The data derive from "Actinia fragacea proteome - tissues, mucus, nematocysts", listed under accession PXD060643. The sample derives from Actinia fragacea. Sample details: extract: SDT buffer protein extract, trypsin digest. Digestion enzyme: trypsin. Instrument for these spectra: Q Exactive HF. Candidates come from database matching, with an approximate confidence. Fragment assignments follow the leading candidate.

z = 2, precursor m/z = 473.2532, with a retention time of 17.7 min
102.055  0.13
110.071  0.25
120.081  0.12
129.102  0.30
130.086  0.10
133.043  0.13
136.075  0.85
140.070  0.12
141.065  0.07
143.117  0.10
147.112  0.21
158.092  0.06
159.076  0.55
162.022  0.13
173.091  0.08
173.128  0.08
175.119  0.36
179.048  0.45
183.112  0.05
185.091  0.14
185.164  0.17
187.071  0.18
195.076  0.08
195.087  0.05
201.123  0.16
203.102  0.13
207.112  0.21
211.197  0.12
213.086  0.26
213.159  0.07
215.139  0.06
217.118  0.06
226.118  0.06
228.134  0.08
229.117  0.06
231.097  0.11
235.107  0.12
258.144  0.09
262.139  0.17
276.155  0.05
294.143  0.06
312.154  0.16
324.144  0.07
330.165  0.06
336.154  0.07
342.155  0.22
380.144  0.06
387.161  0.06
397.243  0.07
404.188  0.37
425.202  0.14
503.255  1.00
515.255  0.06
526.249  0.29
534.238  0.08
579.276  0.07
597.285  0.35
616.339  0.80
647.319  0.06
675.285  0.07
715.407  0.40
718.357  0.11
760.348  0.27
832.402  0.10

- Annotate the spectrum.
    503.26 y4
  616.34 y5
  715.41 y6
  404.19 y3
  175.12 y1
  213.09 b2-H2O
  312.15 b3-H2O
  203.10 a2
  102.06 a1
  231.10 b2
  387.16 y3-NH3
  330.17 b3
  158.09 y1-NH3

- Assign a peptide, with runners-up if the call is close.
  ETVIVNDR
Probability correct: 0.99
Alternatives: none close

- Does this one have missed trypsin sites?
  Zero missed sites.